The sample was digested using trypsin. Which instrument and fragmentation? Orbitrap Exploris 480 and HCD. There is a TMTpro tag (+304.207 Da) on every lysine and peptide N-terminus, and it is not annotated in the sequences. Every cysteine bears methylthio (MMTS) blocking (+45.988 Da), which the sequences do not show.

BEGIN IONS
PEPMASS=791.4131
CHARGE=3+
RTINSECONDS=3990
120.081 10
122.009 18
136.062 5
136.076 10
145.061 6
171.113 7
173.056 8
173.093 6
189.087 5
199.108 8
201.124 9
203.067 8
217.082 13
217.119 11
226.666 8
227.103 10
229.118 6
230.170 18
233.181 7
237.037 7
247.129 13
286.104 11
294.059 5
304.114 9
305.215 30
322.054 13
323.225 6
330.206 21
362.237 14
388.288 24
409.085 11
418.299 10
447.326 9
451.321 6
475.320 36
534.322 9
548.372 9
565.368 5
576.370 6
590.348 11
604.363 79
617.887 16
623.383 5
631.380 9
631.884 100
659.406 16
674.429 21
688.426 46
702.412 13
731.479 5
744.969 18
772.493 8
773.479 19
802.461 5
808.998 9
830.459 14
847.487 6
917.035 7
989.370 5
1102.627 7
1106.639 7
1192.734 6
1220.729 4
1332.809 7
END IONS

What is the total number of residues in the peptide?
Peptide length = 17 residues.

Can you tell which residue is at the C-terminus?
L/I, leucine or isoleucine.

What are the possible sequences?
GLEPEKIIGATDSCGDL (confidence 99%)

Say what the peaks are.
| m/z | ion |
|---|---|
| 145.061 | internal GD-CO |
| 171.113 | internal IG |
| 173.056 | internal GD |
| 173.093 | internal AT |
| 189.087 | internal TD-CO |
| 199.108 | internal EP-CO |
| 203.067 | internal DS |
| 217.082 | internal TD |
| 227.103 | internal EP |
| 229.118 | y2-H2O |
| 237.037 | internal SC |
| 247.129 | y2 |
| 286.104 | internal TDS-H2O |
| 294.059 | internal SCG |
| 304.114 | internal TDS |
| 305.215 | tag ion |
| 322.054 | internal CGD |
| 362.237 | b1 |
| 409.085 | internal DSCG |
| 447.326 | a2 |
| 475.320 | b2 |
| 576.370 | a3 |
| 604.363 | b3 |
| 631.884 | b6^2+ |
| 659.406 | internal PEK |
| 688.426 | b7^2+ |
| 744.969 | b8^2+ |
| 772.493 | internal PEKI |
| 773.479 | b9^2+ |
| 802.461 | a5 |
| 808.998 | b10^2+ |
| 830.459 | b5 |
| 917.035 | b12^2+ |

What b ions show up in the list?
b1, b2, b3, b5, b6, b7, b8, b9, b10 and b12.

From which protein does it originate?
Chromobox protein homolog 5 (CBX5, P45973), residues 120 to 136.

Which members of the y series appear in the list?
y2.

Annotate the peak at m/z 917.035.
Identity of m/z 917.035: b12^2+ - the first 12 residues (GLEPEKIIGATD), charge 2+.